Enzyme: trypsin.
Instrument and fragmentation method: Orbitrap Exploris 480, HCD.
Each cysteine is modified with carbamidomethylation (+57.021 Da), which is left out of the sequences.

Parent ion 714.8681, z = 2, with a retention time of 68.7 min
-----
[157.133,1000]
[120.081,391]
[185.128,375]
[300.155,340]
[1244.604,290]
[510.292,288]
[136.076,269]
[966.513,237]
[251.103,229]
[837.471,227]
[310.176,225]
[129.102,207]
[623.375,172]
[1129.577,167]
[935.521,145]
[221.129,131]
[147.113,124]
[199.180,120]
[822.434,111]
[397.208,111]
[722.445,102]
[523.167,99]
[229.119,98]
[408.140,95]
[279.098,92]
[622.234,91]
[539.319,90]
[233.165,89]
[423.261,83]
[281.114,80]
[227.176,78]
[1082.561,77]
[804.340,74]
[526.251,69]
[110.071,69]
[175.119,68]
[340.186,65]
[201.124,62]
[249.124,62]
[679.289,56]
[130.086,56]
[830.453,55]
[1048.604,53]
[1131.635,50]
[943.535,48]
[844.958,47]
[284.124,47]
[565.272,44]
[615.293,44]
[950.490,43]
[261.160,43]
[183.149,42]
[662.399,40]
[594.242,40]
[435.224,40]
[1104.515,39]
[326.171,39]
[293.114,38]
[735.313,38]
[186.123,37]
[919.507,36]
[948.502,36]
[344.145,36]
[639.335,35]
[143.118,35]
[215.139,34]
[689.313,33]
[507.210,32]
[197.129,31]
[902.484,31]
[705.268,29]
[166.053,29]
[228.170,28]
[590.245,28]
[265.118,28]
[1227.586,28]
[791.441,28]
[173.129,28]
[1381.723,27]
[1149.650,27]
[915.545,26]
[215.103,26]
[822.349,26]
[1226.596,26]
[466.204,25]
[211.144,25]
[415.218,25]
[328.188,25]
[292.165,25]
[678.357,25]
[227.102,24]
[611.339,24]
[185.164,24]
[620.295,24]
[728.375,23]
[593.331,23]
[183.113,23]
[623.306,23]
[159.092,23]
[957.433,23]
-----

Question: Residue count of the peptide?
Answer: It has 12 residues.

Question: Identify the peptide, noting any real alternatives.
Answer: ALDYEDVLSIYK
Assignment confidence: confident, 99%

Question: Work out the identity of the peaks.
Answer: [(129.10, "y1-H2O"), (130.09, "y1-NH3"), (136.08, "immonium Y"), (147.11, "y1"), (157.13, "a2"), (173.13, "internal LS-CO"), (183.11, "internal LS-H2O"), (185.13, "b2"), (201.12, "internal LS"), (215.10, "internal DV"), (229.12, "internal LD"), (251.10, "internal DY-CO"), (265.12, "internal YE-CO"), (279.10, "internal DY"), (292.17, "y2-H2O"), (293.11, "internal YE"), (300.16, "b3"), (310.18, "y2"), (328.19, "internal DVL"), (344.15, "internal EDV"), (408.14, "internal DYE"), (415.22, "internal DVLS"), (423.26, "y3"), (507.21, "internal YEDV"), (510.29, "y4"), (523.17, "internal DYED"), (623.38, "y5"), (722.45, "y6"), (837.47, "y7"), (948.50, "y8-H2O"), (966.51, "y8"), (1129.58, "y9"), (1226.60, "y10-H2O"), (1227.59, "y10-NH3"), (1244.60, "y10")]

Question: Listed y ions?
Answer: y1, y2, y3, y4, y5, y6, y7, y8, y9 and y10.

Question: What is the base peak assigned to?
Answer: The peak at m/z 157.133 is the ion a2, which here means the first 2 residues (AL), charge 1+, minus CO.

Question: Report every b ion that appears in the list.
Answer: b2 and b3.